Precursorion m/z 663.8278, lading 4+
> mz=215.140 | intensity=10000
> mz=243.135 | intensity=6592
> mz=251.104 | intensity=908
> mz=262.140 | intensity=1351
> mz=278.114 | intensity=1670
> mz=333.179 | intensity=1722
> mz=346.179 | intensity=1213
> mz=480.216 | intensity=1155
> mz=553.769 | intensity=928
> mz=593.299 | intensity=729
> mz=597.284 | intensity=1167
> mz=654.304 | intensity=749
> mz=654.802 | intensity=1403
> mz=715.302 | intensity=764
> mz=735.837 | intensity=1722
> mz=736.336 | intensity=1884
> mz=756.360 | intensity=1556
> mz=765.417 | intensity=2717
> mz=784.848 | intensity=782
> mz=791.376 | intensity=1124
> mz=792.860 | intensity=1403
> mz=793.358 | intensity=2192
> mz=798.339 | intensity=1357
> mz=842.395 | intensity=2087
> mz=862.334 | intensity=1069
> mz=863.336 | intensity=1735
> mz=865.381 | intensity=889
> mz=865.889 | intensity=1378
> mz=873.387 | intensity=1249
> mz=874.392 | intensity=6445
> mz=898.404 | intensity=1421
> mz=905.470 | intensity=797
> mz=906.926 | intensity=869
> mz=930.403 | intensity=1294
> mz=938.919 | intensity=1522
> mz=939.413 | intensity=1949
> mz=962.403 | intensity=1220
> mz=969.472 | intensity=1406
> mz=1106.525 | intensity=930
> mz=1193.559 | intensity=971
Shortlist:
  NILGHKLEYNYNSHNVYIM(ox)ADK, 99%
Modified residues: oxidation on M19; Molecular formula: C118H178N32O36S; Calculated monoisotopic mass: 2651.2802 Da; Precursor mass error: +0.7 ppm; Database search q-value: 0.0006; Protein: Green fluorescent protein (GFP, P42212); Measured neutral mass: 2651.282 Da; Termini: one end was not made by the enzyme; Order taken from the database: N1-L7, N15-V16, D21-K22
Annotated peaks:
> mz=215.140 | intensity=10000 | id=unknown
> mz=243.135 | intensity=6592 | id=unknown
> mz=251.104 | intensity=908 | id=unknown
> mz=262.140 | intensity=1351 | id=y2
> mz=278.114 | intensity=1670 | id=unknown
> mz=333.179 | intensity=1722 | id=y3
> mz=346.179 | intensity=1213 | id=unknown
> mz=480.216 | intensity=1155 | id=y4
> mz=553.769 | intensity=928 | id=y9^2+
> mz=593.299 | intensity=729 | id=y5
> mz=597.284 | intensity=1167 | id=y10^2+
> mz=654.304 | intensity=749 | id=y11^2+
> mz=654.802 | intensity=1403 | id=unknown
> mz=715.302 | intensity=764 | id=unknown
> mz=735.837 | intensity=1722 | id=y12^2+
> mz=736.336 | intensity=1884 | id=y12^2+ isotope
> mz=756.360 | intensity=1556 | id=y6
> mz=765.417 | intensity=2717 | id=unknown
> mz=784.848 | intensity=782 | id=unknown
> mz=791.376 | intensity=1124 | id=unknown
> mz=792.860 | intensity=1403 | id=y13^2+
> mz=793.358 | intensity=2192 | id=y13^2+ isotope
> mz=798.339 | intensity=1357 | id=unknown
> mz=842.395 | intensity=2087 | id=y14-64^2+
> mz=862.334 | intensity=1069 | id=unknown
> mz=863.336 | intensity=1735 | id=unknown
> mz=865.381 | intensity=889 | id=y14-18^2+
> mz=865.889 | intensity=1378 | id=y14-18^2+ isotope
> mz=873.387 | intensity=1249 | id=unknown
> mz=874.392 | intensity=6445 | id=y14^2+
> mz=898.404 | intensity=1421 | id=unknown
> mz=905.470 | intensity=797 | id=y8-64
> mz=906.926 | intensity=869 | id=unknown
> mz=930.403 | intensity=1294 | id=y15-17^2+
> mz=938.919 | intensity=1522 | id=y15^2+
> mz=939.413 | intensity=1949 | id=y15^2+ isotope
> mz=962.403 | intensity=1220 | id=unknown
> mz=969.472 | intensity=1406 | id=y8
> mz=1106.525 | intensity=930 | id=y9
> mz=1193.559 | intensity=971 | id=y10

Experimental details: The sample under study is from Homo sapiens. Recorded for this sample: strain: HEK293T; material: cells; genotype: overexpression of Flag-tagged human RIPK1; treatment: anti-Flag pull-down of Flag-RIPK1; extract: anti-Flag immunoprecipitate, in-gel tryptic digest. Digested with trypsin. Acquisition details: instrument Orbitrap Fusion, fragmentation HCD.